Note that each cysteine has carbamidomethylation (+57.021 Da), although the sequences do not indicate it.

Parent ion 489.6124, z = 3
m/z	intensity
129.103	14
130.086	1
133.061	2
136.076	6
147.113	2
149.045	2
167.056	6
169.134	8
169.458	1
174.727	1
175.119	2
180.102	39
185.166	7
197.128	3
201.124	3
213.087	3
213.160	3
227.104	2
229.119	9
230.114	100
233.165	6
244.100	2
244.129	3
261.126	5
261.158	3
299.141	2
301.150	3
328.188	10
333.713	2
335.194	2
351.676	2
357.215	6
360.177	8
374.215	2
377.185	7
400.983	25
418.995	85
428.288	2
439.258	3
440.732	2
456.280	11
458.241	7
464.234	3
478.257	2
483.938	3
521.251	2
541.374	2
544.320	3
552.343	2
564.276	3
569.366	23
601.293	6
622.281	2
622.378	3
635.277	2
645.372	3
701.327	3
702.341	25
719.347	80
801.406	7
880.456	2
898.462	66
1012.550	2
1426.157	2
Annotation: 147.113 is y(1)+ | 335.194 is y(3)+ | 464.234 is y(4)+ | 601.293 is y(5)+ | 301.150 is y(5)++ | 702.341 is y(6)+ | 351.676 is y(6)++ | 801.406 is y(7)+ | 898.462 is y(8)+ | 244.129 is b(2)+ | 357.215 is b(3)+ | 456.280 is b(4)+ | 569.366 is b(5)+ | 333.713 is b(6)++ | 129.103 is y(1)-H2O+ | 130.086 is y(1)-NH3+ | 880.456 is y(8)-H2O+ | 440.732 is y(8)-H2O++ | 227.104 is b(2)-NH3+ | 439.258 is b(4)-NH3+ | 552.343 is b(5)-NH3+ | 428.288 is a(4)+ | 541.374 is a(5)+ | 483.938 is prec-NH3+++ | 328.188 is internal-DIV | 564.276 is internal-PVTHE
Candidate: KDIVIPVTHETSK
Probability: 99%
Modifications: none | Molecular formula: C65H111N17O21 | Theoretical neutral mass: 1465.8140 Da | Precursor error: +0.9 ppm | Explained intensity: 32% | Protein match: Protein lethal(2)essential for life-like (LOC113498102, A0A7E5VZV9) | Protein's organism: Trichoplusia ni

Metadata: Organisms in this study: Spodoptera frugiperda and Trichoplusia ni. Conditions of this sample: strain: High Five; material: cells; extract: tryptic peptides, high pH reversed-phase prefractionated; method: MaxQuant Andromeda peak list, HCD FTMS. Protein cleavage by trypsin. Processing: isotope clusters collapsed and converted to charge 1; other peaks left as measured.